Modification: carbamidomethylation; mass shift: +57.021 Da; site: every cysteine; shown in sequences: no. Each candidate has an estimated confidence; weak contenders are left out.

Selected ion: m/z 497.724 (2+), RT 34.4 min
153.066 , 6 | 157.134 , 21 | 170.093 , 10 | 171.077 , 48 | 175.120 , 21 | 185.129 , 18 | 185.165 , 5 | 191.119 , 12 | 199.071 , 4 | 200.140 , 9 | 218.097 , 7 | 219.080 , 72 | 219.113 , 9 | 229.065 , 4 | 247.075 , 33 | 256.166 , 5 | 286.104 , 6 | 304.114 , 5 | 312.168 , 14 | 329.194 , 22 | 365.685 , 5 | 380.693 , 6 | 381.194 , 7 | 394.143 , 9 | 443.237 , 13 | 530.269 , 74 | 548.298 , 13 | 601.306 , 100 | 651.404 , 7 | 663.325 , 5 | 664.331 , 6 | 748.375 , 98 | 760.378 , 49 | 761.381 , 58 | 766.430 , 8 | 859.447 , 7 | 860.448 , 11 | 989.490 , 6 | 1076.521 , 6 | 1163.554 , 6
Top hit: N(deam)MFASNPGR
Estimated confidence: high
Other contenders: n/a
Modified residues: deamidation on N1
Calculated mass: 993.4338 Da
Share of listed intensity explained: 59%
Protein match: Flagellar associated protein (CHLRE_02g081050v5, A0A2K3E0J7)
Residues: 432-440
Taxon: Chlamydomonas reinhardtii
Measured neutral mass: 993.433 Da
Residues the ladder does not order: N1-M2, P7-G8
Interpreted peaks: 601.306 y6 | 748.375 y7 | 530.269 y5 | 219.080 a2 | 247.075 b2 | 329.194 y3 | 175.120 y1 | 312.168 y3-17 | 443.237 y4 | 191.119 FA-28 internal | 219.113 FA internal | 394.143 b3 | 365.685 y7-18^2+ | 229.065 b2-18

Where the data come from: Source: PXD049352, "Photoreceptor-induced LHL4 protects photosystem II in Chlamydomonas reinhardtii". Sampled organism(s): Chlamydomonas reinhardtii. Peptides were generated by digestion with trypsin. Spectrometer: Orbitrap Exploris 480.